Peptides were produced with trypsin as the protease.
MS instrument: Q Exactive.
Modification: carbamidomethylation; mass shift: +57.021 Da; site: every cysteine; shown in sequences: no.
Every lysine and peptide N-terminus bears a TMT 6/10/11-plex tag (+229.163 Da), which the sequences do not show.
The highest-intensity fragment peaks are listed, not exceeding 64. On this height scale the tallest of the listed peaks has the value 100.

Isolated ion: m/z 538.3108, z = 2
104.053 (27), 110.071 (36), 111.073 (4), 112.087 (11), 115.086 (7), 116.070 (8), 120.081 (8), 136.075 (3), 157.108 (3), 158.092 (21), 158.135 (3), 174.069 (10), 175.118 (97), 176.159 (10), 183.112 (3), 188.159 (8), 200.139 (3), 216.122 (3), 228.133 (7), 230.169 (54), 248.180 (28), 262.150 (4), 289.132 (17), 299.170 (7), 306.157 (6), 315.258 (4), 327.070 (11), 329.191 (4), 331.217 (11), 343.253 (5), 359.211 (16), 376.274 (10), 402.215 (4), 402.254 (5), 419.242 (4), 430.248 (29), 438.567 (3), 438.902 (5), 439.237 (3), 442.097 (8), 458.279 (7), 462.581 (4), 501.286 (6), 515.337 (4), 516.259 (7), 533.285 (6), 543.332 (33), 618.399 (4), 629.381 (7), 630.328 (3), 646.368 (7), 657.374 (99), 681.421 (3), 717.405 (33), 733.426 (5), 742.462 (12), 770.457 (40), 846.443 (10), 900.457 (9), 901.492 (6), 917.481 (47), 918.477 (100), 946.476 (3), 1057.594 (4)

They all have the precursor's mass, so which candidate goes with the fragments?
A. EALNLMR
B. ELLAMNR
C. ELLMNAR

Option A. Matching b and y ions: 12 for A, 4 for B and 4 for C.

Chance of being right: 0.99
Fragment assignments: 104.053: M immonium, 112.087: R-NH3 immonium, 157.108: y1-H2O, 158.092: y1-NH3, 175.118: y1, 200.139: internal LN-CO, 228.133: internal LN, 230.169: whole tag, 289.132: y2-NH3, 299.170: internal ALN, 306.157: y2, 331.217: a1, 359.211: b1, 402.215: y3-NH3, 402.254: a2, 419.242: y3, 430.248: b2, 515.337: a3, 516.259: y4-NH3, 533.285: y4, 543.332: b3, 629.381: a4, 646.368: y5, 657.374: b4, 717.405: y6, 742.462: a5, 770.457: b5, 901.492: b6